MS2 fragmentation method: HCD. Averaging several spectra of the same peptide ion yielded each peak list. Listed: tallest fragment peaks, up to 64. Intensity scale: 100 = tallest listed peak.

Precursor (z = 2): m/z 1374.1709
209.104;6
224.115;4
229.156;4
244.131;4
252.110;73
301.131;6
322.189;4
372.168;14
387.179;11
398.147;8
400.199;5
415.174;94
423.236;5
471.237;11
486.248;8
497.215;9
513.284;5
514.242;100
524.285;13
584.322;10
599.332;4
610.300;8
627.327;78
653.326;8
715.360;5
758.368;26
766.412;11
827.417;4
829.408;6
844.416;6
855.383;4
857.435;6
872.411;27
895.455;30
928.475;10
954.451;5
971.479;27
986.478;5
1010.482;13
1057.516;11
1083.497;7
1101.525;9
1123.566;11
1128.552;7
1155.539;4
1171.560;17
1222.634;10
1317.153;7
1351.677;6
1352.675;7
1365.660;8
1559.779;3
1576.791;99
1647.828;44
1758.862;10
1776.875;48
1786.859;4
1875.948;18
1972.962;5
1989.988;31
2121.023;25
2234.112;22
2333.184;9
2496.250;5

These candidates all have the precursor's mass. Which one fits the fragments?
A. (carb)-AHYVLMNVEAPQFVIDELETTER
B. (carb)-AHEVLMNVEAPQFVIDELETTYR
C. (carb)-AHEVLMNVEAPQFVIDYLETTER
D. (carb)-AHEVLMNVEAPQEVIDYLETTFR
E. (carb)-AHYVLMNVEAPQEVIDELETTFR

E, peptide (carb)-AHYVLMNVEAPQEVIDELETTFR.

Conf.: near certain
Peak assignments: y2 at 322.189; y3 at 423.236; y4 at 524.285; y5 at 653.326; y6 at 766.412; y7 at 895.455; y8 at 1010.482; y9 at 1123.566; y10 at 1222.634; y11 at 1351.677; y13 at 1576.791; y14 at 1647.828; y15 at 1776.875; y16 at 1875.948; y17 at 1989.988; y18 at 2121.023; y19 at 2234.112; y20 at 2333.184; y21 at 2496.250; y22²⁺ at 1317.153; b2 at 252.110; b3 at 415.174; b4 at 514.242; b5 at 627.327; b6 at 758.368; b7 at 872.411; b8 at 971.479; b10 at 1171.560; y15-H2O at 1758.862; y17-NH3 at 1972.962; b7-NH3 at 855.383; b8-NH3 at 954.451; b9-NH3 at 1083.497; a2 at 224.115; a3 at 387.179; a4 at 486.248; a5 at 599.332; a7 at 844.416; p-NH3²⁺ at 1365.660; internal HY at 301.131; internal HYV at 400.199; internal HYVL at 513.284; y11 iso1 at 1352.675